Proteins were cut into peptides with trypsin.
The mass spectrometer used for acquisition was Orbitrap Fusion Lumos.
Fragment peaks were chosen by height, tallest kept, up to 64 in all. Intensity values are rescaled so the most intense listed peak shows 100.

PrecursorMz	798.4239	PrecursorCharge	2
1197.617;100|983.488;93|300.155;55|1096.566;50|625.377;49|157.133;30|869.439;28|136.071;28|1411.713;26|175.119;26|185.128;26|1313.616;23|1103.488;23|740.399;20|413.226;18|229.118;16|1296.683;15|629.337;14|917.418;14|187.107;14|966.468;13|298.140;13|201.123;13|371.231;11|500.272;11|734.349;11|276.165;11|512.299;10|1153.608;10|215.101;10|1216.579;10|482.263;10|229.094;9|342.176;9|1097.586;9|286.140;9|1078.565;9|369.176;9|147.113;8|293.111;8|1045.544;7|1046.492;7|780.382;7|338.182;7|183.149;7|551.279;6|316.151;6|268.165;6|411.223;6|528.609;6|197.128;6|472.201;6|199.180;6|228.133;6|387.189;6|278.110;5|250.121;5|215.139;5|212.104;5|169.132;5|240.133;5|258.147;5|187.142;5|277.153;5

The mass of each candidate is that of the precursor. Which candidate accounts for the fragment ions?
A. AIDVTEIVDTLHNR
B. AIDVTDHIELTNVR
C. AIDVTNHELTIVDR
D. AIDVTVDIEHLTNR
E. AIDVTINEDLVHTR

Answer: E
Matched fragment ions of the b and y series: 8 for A, 8 for B, 8 for C, 8 for D and 15 for E.

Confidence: very strong
Peak labels:
157.133 a2
175.119 y1
185.128 b2
187.107 internal DV-CO
187.142 internal TI-CO
197.128 internal TI-H2O
201.123 internal VT
215.101 internal DV
215.139 internal TI
228.133 internal IN
229.118 internal ID
276.165 y2
298.140 internal DVT-H2O
300.155 b3
316.151 internal DVT
338.182 internal VHT
413.226 y3
472.201 internal INED
482.263 b5-H2O
500.272 b5
512.299 y4
625.377 y5
740.399 y6
869.439 y7
966.468 y8-NH3
983.488 y8
1078.565 y9-H2O
1096.566 y9
1197.617 y10
1296.683 y11
1411.713 y12